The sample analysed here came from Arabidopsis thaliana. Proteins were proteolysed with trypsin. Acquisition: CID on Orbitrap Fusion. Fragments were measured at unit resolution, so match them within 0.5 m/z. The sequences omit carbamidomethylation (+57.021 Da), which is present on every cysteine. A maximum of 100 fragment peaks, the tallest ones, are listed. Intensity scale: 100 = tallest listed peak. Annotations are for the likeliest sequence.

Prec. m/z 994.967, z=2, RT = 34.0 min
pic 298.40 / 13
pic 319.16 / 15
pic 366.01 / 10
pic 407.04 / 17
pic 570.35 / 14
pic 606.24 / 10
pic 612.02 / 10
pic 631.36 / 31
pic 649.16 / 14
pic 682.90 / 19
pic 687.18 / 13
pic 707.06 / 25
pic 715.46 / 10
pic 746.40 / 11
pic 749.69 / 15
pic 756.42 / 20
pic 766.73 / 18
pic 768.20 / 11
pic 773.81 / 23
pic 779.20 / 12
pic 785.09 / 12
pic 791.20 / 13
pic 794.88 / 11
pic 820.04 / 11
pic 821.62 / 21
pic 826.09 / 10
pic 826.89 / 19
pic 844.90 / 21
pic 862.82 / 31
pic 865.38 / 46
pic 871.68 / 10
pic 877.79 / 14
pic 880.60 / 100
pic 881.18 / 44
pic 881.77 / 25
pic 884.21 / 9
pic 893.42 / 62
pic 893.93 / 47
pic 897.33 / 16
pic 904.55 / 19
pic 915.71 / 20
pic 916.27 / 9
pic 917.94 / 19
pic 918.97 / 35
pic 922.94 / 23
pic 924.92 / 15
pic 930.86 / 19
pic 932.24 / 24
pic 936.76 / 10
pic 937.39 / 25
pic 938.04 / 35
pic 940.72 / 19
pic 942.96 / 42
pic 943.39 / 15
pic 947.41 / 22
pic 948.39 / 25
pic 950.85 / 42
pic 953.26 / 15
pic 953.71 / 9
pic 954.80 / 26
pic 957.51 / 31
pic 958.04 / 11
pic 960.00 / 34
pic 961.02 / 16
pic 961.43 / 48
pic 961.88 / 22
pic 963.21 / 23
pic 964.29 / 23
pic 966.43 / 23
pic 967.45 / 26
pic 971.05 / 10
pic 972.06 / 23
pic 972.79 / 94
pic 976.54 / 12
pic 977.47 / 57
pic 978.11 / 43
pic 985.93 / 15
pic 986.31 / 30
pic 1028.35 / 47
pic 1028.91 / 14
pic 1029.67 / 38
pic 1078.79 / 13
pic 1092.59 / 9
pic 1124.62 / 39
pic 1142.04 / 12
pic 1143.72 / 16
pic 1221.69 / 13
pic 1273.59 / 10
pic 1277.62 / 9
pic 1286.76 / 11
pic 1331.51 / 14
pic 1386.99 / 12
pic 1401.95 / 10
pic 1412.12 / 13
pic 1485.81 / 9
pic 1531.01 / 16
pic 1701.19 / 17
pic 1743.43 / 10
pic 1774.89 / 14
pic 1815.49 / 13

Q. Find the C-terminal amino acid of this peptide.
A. Lysine [K].

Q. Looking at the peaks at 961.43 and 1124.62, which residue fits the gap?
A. The separation is 163.19, consistent with tyrosine (Y) at residue mass 163.06.

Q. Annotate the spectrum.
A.
b16^2 893.42
b9 961.43
y9 1028.35
y8 865.38
b10 1124.62
y3 319.16
precursor-H2O^2 985.93
b9-H2O 943.39
b6-H2O 570.35
b11 1221.69
y7 768.20
b13 1485.81

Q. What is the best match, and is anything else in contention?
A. TGGLMKEEDYPYTGKDGK
Match probability: 0.99
Other contenders: none

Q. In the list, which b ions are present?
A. b9, b10, b11, b13 and b16.

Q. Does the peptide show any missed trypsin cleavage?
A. The missed-cleavage count is 2, with no cut after K6 and K15.

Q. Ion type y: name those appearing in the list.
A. y3, y7, y8 and y9.

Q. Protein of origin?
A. Cysteine protease RD19A (RD19A, P43296), residues 221 to 238; the same sequence is also encoded elsewhere (other genes: 1).